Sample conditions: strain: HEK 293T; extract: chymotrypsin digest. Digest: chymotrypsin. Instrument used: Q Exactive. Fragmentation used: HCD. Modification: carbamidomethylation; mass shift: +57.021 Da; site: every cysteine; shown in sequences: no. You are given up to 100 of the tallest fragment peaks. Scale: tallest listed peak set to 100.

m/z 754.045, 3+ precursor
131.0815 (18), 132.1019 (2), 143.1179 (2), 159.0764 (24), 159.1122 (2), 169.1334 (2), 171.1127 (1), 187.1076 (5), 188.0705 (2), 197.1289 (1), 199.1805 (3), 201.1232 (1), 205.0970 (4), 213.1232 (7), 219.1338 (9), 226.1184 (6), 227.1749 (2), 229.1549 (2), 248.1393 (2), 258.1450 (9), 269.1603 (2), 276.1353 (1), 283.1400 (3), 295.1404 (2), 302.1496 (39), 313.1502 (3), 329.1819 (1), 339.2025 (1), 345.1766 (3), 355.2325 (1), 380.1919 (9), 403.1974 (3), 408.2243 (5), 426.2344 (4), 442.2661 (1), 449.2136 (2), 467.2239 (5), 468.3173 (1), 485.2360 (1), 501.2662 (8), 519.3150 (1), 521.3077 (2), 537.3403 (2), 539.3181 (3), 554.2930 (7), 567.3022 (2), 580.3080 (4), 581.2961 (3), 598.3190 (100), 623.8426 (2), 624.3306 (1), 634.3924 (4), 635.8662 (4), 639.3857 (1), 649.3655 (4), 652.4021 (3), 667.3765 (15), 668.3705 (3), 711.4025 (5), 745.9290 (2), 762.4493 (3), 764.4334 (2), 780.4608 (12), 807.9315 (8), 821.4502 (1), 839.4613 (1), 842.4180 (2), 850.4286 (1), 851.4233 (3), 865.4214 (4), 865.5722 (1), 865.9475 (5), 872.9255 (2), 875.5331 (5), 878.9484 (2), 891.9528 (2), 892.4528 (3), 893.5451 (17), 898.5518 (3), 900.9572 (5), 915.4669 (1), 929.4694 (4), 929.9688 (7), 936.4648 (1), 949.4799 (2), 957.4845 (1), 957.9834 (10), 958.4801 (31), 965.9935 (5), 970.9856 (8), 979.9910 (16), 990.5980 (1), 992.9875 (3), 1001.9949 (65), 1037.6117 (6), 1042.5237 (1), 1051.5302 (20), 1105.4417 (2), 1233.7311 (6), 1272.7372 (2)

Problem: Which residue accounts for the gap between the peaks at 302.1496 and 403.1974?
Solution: A gap of 101.0478 fits threonine (T), residue mass 101.0477.

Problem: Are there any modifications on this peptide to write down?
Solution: Modifications to report: none.

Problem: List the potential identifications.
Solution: SAVSGEDTQDRTDRLLLTPW
P(correct): 99%

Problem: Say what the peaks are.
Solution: 131.0815 (a2); 143.1179 (internal AV-CO); 159.0764 (b2); 159.1122 (internal VS-CO); 171.1127 (internal AV); 187.1076 (internal VS); 199.1805 (internal LL-CO); 205.0970 (y1); 227.1749 (internal LL); 258.1450 (b3); 302.1496 (y2); 345.1766 (b4); 403.1974 (y3); 635.8662 (y10++); 807.9315 (y13++); 872.9255 (b16++); 898.5518 (y7); 929.4694 (b17++); 929.9688 (y15++); 949.4799 (y16-H2O++); 958.4801 (y16++); 970.9856 (b18-H2O++); 979.9910 (b18++); 992.9875 (y17-H2O++); 1001.9949 (y17++); 1042.5237 (y18-H2O++); 1051.5302 (y18++)

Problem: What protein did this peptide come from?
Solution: Eukaryotic translation initiation factor 3 subunit A (EIF3A, Q14152), residues 130 to 149.

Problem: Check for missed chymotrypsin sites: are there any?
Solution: Cleavage was missed after L15, L16 and L17, for a total of 3.